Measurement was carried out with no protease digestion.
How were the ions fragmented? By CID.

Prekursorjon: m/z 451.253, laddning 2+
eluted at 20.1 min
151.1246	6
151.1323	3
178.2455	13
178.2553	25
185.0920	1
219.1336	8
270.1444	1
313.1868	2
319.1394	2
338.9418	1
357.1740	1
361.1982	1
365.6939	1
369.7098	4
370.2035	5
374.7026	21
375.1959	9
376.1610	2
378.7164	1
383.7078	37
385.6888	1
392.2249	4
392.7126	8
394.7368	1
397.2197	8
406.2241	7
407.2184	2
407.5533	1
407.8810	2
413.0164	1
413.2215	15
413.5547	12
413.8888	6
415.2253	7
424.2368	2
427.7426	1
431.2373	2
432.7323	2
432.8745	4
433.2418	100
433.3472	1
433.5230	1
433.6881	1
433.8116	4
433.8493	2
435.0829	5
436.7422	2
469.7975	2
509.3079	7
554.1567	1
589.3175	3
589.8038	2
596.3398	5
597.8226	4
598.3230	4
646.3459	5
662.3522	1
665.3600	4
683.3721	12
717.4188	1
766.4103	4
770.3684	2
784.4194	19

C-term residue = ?
That is valine (V).

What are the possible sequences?
- SPKPVSSTV	99%

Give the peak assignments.
219.1336 y2
589.3175 y6
717.4188 y7
185.0920 b2
313.1868 b3
509.3079 b5
596.3398 b6
683.3721 b7
784.4194 b8
392.7126 b8 2+
392.2249 b4-H2O
665.3600 b7-H2O
766.4103 b8-H2O
383.7078 b8-H2O 2+

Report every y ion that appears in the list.
y2, y6 and y7.